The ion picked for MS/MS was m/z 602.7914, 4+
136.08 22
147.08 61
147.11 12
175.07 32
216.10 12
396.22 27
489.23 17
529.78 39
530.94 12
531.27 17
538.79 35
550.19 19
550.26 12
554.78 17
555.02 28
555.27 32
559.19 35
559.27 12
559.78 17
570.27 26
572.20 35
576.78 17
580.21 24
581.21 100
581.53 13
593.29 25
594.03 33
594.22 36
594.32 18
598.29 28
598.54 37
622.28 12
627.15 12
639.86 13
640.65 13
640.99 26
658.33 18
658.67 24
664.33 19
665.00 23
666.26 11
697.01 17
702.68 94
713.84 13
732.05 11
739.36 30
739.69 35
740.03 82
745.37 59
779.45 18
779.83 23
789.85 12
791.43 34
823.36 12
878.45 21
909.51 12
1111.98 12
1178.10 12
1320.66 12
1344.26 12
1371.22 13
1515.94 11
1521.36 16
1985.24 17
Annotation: 147.08 a2+ | 147.11 y1+ | 175.07 b2+ | 396.22 y7++ | 530.94 y14+++ | 593.29 y11-H2O++ | 598.29 prec-H2O++++ | 598.54 prec-NH3++++ | 640.65 y17+++ | 640.99 y17+++ isotope | 664.33 y18+++ | 702.68 y19+++ | 745.37 y20+++ | 791.43 y7+ | 878.45 y8+
Top hit: SSQDATIDHHLTSHSPESIAFK
P(correct): 90%
Not ruled out: none
Theoretical neutral mass: 2407.1404 Da
Precursor error: -1.6 ppm
Intensity explained: 31%
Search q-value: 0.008
Protein match: Histone-lysine N-methyltransferase, H3 lysine-36 specific (set2, O14026)
Neutral mass: 2407.136 Da
Residues the ladder does not order: T6-D8, H9-H14, P16-F21

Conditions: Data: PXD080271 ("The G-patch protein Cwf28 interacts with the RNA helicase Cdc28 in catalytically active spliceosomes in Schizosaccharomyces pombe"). Organism of origin: Schizosaccharomyces pombe. Recorded for this sample: strain: h- cwf28-TAP::KanMX4; genotype: Cwf28 C-terminally TAP-tagged; material: tandem affinity purification eluate from cells; treatment: bait: Cwf28-TAP; medium: YE + 5S, 32 °C; extract: tandem affinity purification, tryptic digest. Protease: trypsin. The instrument was LTQ Orbitrap Elite, and the fragmentation method was HCD.